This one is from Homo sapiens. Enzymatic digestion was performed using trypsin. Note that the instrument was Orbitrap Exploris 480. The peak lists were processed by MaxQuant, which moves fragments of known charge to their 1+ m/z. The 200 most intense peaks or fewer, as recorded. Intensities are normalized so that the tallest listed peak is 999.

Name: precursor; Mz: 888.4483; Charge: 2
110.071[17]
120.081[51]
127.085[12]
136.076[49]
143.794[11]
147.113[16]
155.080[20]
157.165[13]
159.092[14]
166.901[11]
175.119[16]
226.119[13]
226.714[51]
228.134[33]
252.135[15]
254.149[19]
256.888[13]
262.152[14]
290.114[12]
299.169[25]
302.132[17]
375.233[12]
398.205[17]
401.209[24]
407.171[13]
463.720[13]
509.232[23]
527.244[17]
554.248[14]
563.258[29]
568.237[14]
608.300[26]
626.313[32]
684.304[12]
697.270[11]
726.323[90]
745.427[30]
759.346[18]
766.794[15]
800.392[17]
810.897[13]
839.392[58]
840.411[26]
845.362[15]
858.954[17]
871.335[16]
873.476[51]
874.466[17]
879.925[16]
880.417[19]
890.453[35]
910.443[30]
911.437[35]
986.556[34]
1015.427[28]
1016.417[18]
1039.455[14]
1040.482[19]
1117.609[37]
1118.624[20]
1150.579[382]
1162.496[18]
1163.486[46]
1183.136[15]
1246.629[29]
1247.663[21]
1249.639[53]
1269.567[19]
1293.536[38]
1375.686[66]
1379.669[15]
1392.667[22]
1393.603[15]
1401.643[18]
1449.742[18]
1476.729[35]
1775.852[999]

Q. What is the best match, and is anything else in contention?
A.
- GPATAEVPYPDDLVGFK: 0.99

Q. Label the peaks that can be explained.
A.
ion	m/z
imm. F	120.081
a(2)	127.085
imm. Y	136.076
y(1)	147.113
b(2)	155.080
b(3)	226.119
int. TAE	302.132
b(5)	398.205
b(6)-H2O	509.232
b(6)	527.244
b(7)-H2O	608.300
b(7)	626.313
parent-NH3++	879.925
y(8)	890.453
y(10)	1150.579
y(11)	1249.639
y(13)	1449.742

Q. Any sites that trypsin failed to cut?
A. Zero.

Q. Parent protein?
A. Superkiller complex protein 2 (SKIC2, Q15477), residues 889 to 905.